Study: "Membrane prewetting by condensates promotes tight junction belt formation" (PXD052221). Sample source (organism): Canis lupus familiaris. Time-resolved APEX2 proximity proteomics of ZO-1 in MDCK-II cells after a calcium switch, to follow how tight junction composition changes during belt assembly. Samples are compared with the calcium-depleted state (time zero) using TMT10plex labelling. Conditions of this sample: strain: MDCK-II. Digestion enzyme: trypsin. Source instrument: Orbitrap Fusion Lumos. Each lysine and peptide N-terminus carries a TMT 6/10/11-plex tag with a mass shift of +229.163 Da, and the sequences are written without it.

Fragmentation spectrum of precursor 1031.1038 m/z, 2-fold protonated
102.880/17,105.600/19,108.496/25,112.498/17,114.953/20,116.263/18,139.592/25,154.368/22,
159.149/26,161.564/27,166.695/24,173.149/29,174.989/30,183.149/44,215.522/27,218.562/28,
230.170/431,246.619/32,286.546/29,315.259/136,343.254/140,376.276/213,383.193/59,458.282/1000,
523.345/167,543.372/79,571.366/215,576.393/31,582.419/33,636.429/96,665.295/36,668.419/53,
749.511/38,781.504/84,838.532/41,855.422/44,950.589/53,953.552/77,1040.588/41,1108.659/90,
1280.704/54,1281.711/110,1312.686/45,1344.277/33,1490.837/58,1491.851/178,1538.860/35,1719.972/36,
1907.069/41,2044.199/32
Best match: LDLPIGDSASNLLFK - 99%
PTMs: only the fixed ones
Monoisotopic mass: 2060.1923 Da
Bond coverage: 13 of 14
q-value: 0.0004
Species: Canis lupus
Measured neutral mass: 2060.193 Da
Stretches of unproven order: S10-N11
Matched peaks:
| m/z | ion |
|---|---|
| 230.170 | tag ion |
| 315.259 | a1 |
| 343.254 | b1 |
| 376.276 | y1 |
| 383.193 | int. PIGD |
| 458.282 | b2 |
| 523.345 | y2 |
| 543.372 | a3 |
| 571.366 | b3 |
| 636.429 | y3 |
| 668.419 | b4 |
| 749.511 | y4 |
| 781.504 | b5 |
| 838.532 | b6 |
| 950.589 | y6 |
| 953.552 | b7 |
| 1040.588 | b8 |
| 1108.659 | y8 |
| 1280.704 | y10 |
| 1312.686 | b11 |
| 1490.837 | y12 |
| 1538.860 | b13 |